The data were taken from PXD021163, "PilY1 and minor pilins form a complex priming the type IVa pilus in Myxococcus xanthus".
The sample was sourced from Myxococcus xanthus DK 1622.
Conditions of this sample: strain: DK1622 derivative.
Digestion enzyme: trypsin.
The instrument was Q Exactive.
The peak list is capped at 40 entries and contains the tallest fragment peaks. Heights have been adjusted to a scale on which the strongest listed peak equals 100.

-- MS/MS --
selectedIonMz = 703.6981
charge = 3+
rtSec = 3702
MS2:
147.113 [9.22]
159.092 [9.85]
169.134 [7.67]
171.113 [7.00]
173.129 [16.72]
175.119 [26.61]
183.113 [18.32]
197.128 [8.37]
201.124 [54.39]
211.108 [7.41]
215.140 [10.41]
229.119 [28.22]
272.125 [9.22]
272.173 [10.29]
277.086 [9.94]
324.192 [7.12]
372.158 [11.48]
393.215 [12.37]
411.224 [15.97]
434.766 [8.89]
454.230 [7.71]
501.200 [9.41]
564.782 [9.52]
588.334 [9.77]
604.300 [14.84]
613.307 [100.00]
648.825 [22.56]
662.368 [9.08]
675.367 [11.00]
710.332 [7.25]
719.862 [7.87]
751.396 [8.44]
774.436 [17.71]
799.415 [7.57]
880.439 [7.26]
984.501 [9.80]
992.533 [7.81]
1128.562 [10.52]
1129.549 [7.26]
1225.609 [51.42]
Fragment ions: {"613.307": "y12++", "201.124": "a2", "1225.609": "y12", "229.119": "b2", "175.119": "y1", "648.825": "y13++", "411.224": "b4-H2O", "604.300": "y12-H2O++", "1128.562": "y11", "159.092": "imm(W)", "984.501": "y9", "564.782": "y11++", "272.125": "internal EAA", "662.368": "y5", "719.862": "y15++", "799.415": "y6", "211.108": "b2-H2O", "324.192": "b3-H2O"}
First choice: EVLSLEAAAPGSGGAHTWTVR
How sure: 90%
Calculated monoisotopic mass: 2108.0651 Da | Bonds covered: 9 of 20 | Measured neutral mass: 2108.072 Da